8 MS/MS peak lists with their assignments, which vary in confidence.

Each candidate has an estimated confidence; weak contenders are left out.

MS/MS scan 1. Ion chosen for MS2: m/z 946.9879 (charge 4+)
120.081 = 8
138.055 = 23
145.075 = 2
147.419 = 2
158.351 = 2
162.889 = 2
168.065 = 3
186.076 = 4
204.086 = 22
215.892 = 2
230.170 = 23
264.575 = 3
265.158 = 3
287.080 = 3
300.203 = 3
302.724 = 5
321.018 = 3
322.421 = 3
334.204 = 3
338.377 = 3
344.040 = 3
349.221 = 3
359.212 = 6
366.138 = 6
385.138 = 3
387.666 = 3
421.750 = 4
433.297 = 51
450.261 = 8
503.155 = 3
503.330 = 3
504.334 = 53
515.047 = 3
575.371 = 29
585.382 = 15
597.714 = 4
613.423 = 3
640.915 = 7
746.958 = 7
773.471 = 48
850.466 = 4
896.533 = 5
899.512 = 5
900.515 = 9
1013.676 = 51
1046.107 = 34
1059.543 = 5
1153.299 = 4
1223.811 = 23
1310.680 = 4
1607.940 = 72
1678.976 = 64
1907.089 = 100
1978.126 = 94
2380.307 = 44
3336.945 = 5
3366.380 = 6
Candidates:
* [TMT6plex]-ELLAK[TMT6plex]PIGPDDAIDALSSDFTC[Carbamidomethyl]GS[Phospho]PTAAGK[TMT6plex] | 99%
Theoretical neutral mass: 3783.9251 Da
Cleavages seen: 17 of 29
Measured neutral mass: 3783.922 Da
Residues whose order the peaks leave open: A4-K5, P6-I7, P9-D10, S17-D19, F20-S24, P25-T26, G29-K30
Explained peaks: b14 = 1907.089, b15 = 1978.126, b11 = 1607.940, b12 = 1678.976, y3 = 504.334, b5 = 1013.676, y2 = 433.297, y6 = 773.471, b19 = 2380.307, b16^2+ = 1046.107, y4 = 575.371, b7 = 1223.811, tag ion = 230.170, b3 = 585.382, immonium F = 120.081, y8-H3PO4^2+ = 450.261, b8^2+ = 640.915, b10^2+ = 746.958, b1 = 359.212, b13^2+ = 896.533, y8-H3PO4 = 899.512, y9-H3PO4 = 1059.543, y7-H3PO4^2+ = 421.750, internal GPDD = 385.138

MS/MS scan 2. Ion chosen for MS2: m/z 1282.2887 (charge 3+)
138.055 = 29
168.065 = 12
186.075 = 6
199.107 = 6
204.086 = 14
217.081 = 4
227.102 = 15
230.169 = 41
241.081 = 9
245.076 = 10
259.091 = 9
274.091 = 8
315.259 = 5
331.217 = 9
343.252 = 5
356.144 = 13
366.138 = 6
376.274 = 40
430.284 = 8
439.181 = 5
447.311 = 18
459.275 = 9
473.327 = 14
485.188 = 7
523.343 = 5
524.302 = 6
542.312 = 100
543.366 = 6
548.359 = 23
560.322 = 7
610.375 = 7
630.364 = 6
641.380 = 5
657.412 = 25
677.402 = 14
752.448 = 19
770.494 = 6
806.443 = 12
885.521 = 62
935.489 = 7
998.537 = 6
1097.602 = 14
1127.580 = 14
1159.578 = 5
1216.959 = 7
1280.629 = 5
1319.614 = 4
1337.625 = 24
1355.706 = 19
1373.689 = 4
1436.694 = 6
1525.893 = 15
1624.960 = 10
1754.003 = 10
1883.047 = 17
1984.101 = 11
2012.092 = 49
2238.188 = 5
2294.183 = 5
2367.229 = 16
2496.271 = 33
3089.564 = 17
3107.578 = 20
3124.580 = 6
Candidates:
* [TMT6plex]-TQTPPVS[Phospho]PAPQPTEERLPSS[Phospho]PVYEDAASFK[TMT6plex] | 40%
* [TMT6plex]-TQT[Phospho]PPVS[Phospho]PAPQPTEERLPSSPVYEDAASFK[TMT6plex] | 20%
* [TMT6plex]-TQTPPVS[Phospho]PAPQPTEERLPS[Phospho]SPVYEDAASFK[TMT6plex] | 10%
* [TMT6plex]-TQT[Phospho]PPVSPAPQPTEERLPSS[Phospho]PVYEDAASFK[TMT6plex] | 5%
The site of the modification is ambiguous.
Measured neutral mass: 3843.844 Da
Explained peaks (top candidate): b3-H2O = 542.312, tag ion = 230.169, y1 = 376.274, y10 = 1355.706, y5 = 752.448, b2 = 459.275, b1 = 331.217, b3 = 560.322, y3 = 610.375, y8 = 1159.578, y2 = 523.343

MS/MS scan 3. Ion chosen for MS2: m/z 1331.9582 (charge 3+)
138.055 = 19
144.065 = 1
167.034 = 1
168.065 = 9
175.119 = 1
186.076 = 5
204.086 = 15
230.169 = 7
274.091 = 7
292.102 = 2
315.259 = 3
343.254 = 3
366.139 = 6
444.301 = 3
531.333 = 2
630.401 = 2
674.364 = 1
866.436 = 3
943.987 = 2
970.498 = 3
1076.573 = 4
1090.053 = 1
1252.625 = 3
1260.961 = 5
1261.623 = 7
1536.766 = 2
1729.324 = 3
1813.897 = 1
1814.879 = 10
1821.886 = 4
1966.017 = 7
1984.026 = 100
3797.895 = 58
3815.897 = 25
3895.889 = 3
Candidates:
* [TMT6plex]-ITSVS[Phospho]TGNLC[Carbamidomethyl]TEEQT[Phospho]PPPRPEAYPIPTQTYTR | 45%
* [TMT6plex]-ITSVST[Phospho]GNLC[Carbamidomethyl]TEEQT[Phospho]PPPRPEAYPIPTQTYTR | 20%
* [TMT6plex]-ITSVSTGNLC[Carbamidomethyl]T[Phospho]EEQT[Phospho]PPPRPEAYPIPTQTYTR | 10%
* [TMT6plex]-ITSVS[Phospho]TGNLC[Carbamidomethyl]T[Phospho]EEQTPPPRPEAYPIPTQTYTR | 5%
The site of the modification is ambiguous.
Measured neutral mass: 3992.853 Da
Explained peaks (top candidate): y17 = 1984.026, tag ion = 230.169, y17-H2O = 1966.017, y9 = 1076.573, y7 = 866.436, a1 = 315.259, b1 = 343.254, b2 = 444.301, b29-H3PO4^2+ = 1729.324, y13 = 1536.766, y16^2+ = 943.987, b4 = 630.401, b3 = 531.333, y1 = 175.119, internal PPPRPE = 674.364

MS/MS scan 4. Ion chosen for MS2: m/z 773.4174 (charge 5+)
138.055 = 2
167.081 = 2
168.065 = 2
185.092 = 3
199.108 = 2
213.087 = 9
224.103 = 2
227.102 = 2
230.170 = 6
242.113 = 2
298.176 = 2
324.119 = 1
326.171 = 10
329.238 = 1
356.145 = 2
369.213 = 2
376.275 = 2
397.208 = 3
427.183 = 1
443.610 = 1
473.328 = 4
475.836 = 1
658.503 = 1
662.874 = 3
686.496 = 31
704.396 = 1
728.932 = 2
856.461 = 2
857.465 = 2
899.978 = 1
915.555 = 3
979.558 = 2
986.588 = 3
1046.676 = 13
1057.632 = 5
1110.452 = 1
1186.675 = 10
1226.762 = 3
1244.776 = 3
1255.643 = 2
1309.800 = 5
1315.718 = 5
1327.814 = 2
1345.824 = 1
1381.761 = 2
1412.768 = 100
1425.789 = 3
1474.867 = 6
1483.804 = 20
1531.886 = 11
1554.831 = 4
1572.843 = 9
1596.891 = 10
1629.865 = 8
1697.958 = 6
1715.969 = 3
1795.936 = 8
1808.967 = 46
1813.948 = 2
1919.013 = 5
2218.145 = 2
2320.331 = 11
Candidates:
* [TMT6plex]-VK[TMT6plex]PPPS[Phospho]PTTEGPSLQPDLAPEEAAGTQRPK[TMT6plex] | 90%
* [TMT6plex]-VK[TMT6plex]PPPSPT[Phospho]TEGPSLQPDLAPEEAAGTQRPK[TMT6plex] | 5%
The site of the modification is ambiguous.
Theoretical neutral mass: 3862.0486 Da
Cleavages seen: 17 of 29
Organism: Homo sapiens
Measured neutral mass: 3862.051 Da
Residues whose order the peaks leave open: P3-E10, P12-S13, L14-Q15, G25-R28
Explained peaks (top candidate): y11 = 1412.768, y15 = 1808.967, b2 = 686.496, y12 = 1483.804, b6-H3PO4 = 1046.676, b11-H3PO4 = 1531.886, y9 = 1186.675, y13 = 1596.891, internal PDL = 326.171, b10 = 1572.843, internal PD = 213.087, b13-H2O = 1795.936, b11 = 1629.865, b10-H3PO4 = 1474.867, tag ion = 230.170, y8 = 1057.632, y10 = 1315.718, y16-H2O = 1919.013, b10-H2O = 1554.831, y2 = 473.328, b13-H3PO4 = 1715.969, internal PS = 185.092, b8-H2O^2+ = 662.874, y7 = 986.588, b9-H2O = 1425.789, internal PDLA = 397.208, y6 = 915.555, b8-H3PO4 = 1244.776, internal PEE = 356.145, internal PE = 227.102, internal GPS = 242.113, internal GPS-H2O = 224.103, y14^2+ = 856.461, internal PS-H2O = 167.081, y1 = 376.275, internal PSL = 298.176, internal PT = 199.108, b13 = 1813.948, b1 = 329.238, b9-H3PO4 = 1345.824, a2 = 658.503, internal APEE = 427.183

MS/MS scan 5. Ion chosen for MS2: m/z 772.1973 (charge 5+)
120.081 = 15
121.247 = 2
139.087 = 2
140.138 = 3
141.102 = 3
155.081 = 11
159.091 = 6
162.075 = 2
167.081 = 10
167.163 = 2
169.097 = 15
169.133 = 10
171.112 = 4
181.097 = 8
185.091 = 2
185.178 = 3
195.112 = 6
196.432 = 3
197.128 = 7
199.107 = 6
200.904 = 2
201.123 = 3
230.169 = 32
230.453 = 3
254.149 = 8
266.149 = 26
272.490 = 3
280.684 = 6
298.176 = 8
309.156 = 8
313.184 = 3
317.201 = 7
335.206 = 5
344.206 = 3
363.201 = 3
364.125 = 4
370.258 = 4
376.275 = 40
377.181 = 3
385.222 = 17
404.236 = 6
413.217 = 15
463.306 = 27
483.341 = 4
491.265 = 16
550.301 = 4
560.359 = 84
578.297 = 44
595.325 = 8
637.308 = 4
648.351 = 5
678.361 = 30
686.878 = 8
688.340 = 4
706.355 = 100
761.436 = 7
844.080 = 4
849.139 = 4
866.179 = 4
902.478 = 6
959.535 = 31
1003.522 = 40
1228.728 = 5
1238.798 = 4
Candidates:
* [TMT6plex]-SSSSQPVTPVS[Phospho]PVWSPGVAPTQPPAFPTSNPSK[TMT6plex] | 60%
* [TMT6plex]-SSSSQPVTPVSPVWS[Phospho]PGVAPTQPPAFPTSNPSK[TMT6plex] | 20%
The site of the modification is ambiguous.
Organism: Homo sapiens
Measured neutral mass: 3855.950 Da
Explained peaks (top candidate): b5 = 706.355, y3 = 560.359, b4 = 578.297, y1 = 376.275, b8 = 1003.522, tag ion = 230.169, y7 = 959.535, a5 = 678.361, y2 = 463.306, internal PPA = 266.149, b3 = 491.265, internal PPAF = 413.217, immonium F = 120.081, internal AP = 169.097, internal PG = 155.081, internal PV-CO = 169.133, internal SP-H2O = 167.081, internal PVT = 298.176, internal TP-H2O = 181.097, internal PGV = 254.149, y5 = 761.436, b1 = 317.201, internal PV = 197.128, b2 = 404.236, b7 = 902.478, y3^2+ = 280.684, internal PP = 195.112, immonium W = 159.091, internal TP = 199.107, a4 = 550.301, b5-H2O = 688.340, internal PVS[Phospho] = 364.125, internal VA = 171.112, internal AP-CO = 141.102, internal VT = 201.123, internal SP = 185.091

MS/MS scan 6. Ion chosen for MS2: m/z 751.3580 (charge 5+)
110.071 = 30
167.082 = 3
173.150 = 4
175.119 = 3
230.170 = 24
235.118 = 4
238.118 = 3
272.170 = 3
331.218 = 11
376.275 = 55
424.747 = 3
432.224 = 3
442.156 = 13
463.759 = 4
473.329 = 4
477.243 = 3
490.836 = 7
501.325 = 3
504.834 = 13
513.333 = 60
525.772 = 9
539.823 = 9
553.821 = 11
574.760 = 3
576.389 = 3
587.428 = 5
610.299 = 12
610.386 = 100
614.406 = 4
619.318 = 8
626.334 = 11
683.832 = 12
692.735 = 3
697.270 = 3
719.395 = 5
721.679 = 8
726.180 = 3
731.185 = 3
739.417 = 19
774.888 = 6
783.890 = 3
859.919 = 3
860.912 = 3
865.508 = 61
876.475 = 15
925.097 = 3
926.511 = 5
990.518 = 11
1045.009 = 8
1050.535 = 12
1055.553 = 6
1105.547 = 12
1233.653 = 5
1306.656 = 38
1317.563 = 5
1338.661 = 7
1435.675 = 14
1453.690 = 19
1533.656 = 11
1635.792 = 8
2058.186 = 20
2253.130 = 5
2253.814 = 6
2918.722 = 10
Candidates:
* [TMT6plex]-TPS[Phospho]ELHNDNFSLSTIAEGSHPNDDPSAPHK[TMT6plex] | 90%
* [TMT6plex]-T[Phospho]PSELHNDNFSLSTIAEGSHPNDDPSAPHK[TMT6plex] | 5%
The site of the modification is ambiguous.
Theoretical neutral mass: 3751.7521 Da
Cleavages seen: 8 of 29
Measured neutral mass: 3751.754 Da
Residues whose order the peaks leave open: P2-N9, F10-L12, S13-H20, P21-D24, P25-A27
Explained peaks (top candidate): y3 = 610.386, y6 = 865.508, y2 = 513.333, y1 = 376.275, y10 = 1306.656, immonium H = 110.071, tag ion = 230.170, b5-H3PO4 = 739.417, b11-H3PO4 = 1453.690, b6-H3PO4 = 876.475, internal PNDD = 442.156, b10-H3PO4^2+ = 683.832, b8-H3PO4 = 1105.547, b9-H3PO4^2+ = 610.299, b7-H3PO4 = 990.518, b4-H3PO4 = 626.334, b11-H2O = 1533.656, b1 = 331.218, y18^2+ = 1045.009, b9 = 1317.563, internal HP = 235.118, y6-NH3^2+ = 424.747, b12-H3PO4^2+ = 783.890

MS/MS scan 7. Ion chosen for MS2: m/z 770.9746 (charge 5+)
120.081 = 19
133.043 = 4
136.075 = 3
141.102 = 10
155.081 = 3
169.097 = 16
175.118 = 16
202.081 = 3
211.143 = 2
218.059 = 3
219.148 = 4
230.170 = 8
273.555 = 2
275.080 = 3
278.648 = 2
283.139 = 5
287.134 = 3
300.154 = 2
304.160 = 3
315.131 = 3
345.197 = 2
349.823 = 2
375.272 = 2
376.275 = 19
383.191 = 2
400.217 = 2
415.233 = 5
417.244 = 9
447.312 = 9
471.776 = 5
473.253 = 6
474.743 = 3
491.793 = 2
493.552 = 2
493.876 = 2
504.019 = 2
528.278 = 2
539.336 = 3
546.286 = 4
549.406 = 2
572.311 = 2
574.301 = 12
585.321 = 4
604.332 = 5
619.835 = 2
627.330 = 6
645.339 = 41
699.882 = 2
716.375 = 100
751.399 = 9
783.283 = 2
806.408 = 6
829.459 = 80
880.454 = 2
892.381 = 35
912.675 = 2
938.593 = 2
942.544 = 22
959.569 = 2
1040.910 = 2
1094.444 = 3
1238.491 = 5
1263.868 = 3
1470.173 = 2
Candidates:
* [TMT6plex]-DQTAALLNSAGLGAADLFVLPANC[Carbamidomethyl]GSSDGC[Carbamidomethyl]EELER | 90%
Theoretical neutral mass: 3849.8352 Da
Cleavages seen: 14 of 34
Organism: Homo sapiens
Measured neutral mass: 3849.837 Da
Residues whose order the peaks leave open: N8-C24, G25-S26, S27-D28, G29-E31
Explained peaks: b5 = 716.375, b6 = 829.459, b4 = 645.339, y7 = 892.381, b7 = 942.544, immonium F = 120.081, y1 = 175.118, internal PA = 169.097, b3 = 574.301, internal PA-CO = 141.102, y3 = 417.244, tag ion = 230.170, b2 = 473.253, b4-H2O = 627.330, internal PAN = 283.139, y11 = 1238.491, y4 = 546.286, immonium C(cam) = 133.043, internal NS = 202.081, y2-NH3 = 287.134, y2 = 304.160, internal NC[Carbamidomethyl] = 275.080, y9 = 1094.444, internal GAAD = 315.131, internal C[Carbamidomethyl]G = 218.059, b1 = 345.197, y4-H2O = 528.278, internal ADL = 300.154, y3-NH3 = 400.217, internal LP = 211.143

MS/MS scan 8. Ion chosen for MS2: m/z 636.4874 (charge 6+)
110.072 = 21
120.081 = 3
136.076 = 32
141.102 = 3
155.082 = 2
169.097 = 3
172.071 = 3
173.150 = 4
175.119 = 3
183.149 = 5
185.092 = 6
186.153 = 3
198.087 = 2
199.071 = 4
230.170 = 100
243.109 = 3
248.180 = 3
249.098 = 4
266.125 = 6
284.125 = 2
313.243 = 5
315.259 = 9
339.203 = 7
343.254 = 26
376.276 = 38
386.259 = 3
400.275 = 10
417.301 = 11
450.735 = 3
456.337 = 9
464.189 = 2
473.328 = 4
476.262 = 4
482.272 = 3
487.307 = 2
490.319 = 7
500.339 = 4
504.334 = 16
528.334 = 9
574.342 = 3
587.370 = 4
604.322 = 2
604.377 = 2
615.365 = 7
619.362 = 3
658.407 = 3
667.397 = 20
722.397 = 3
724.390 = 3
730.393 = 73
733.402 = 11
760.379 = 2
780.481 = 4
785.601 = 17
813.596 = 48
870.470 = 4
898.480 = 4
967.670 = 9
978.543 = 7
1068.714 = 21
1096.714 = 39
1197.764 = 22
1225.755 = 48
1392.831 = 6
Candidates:
* [TMT6plex]-LLK[TMT6plex]PGEEPS[Phospho]EYTDEEDTK[TMT6plex]DHNK[TMT6plex]QD | 40%
* [TMT6plex]-LLK[TMT6plex]PGEEPSEYT[Phospho]DEEDTK[TMT6plex]DHNK[TMT6plex]QD | 30%
* [TMT6plex]-LLK[TMT6plex]PGEEPSEY[Phospho]TDEEDTK[TMT6plex]DHNK[TMT6plex]QD | 15%
* [TMT6plex]-LLK[TMT6plex]PGEEPSEYTDEEDT[Phospho]K[TMT6plex]DHNK[TMT6plex]QD | 5%
The site of the modification is ambiguous.
Organism: Homo sapiens
Measured neutral mass: 3812.881 Da
Explained peaks (top candidate): tag ion = 230.170, b3 = 813.596, b7 = 1225.755, b6 = 1096.714, immonium Y = 136.076, b1 = 343.254, a7 = 1197.764, immonium H = 110.072, a6 = 1068.714, a3 = 785.601, y4 = 733.402, a1 = 315.259, b2 = 456.337, b5 = 967.670, y5 = 870.470, internal DTK[TMT6plex] = 574.342, y3 = 619.362, y8^2+ = 722.397, internal K[TMT6plex]DHN = 724.390, b7-H2O^2+ = 604.377, internal PGE = 284.125

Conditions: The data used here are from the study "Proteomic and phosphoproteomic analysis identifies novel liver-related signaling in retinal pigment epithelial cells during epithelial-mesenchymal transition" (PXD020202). Derived from Homo sapiens. The study examines early signaling and protein abundance changes during epithelial-mesenchymal transition of human induced pluripotent stem cell-derived retinal pigment epithelium monolayers. EMT was induced by enzymatic dissociation or by co-treatment with TGF-beta and TNF-alpha, and the proteome and phosphoproteome were measured at 1 hour and 12 hours. Ten samples were multiplexed with TMT 10-plex. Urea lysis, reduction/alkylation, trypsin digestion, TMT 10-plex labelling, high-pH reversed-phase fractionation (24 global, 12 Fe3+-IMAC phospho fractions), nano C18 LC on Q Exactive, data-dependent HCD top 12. The digestion used trypsin. Instrument for these spectra: Q Exactive. Note that fragments of known charge are reported as if singly charged.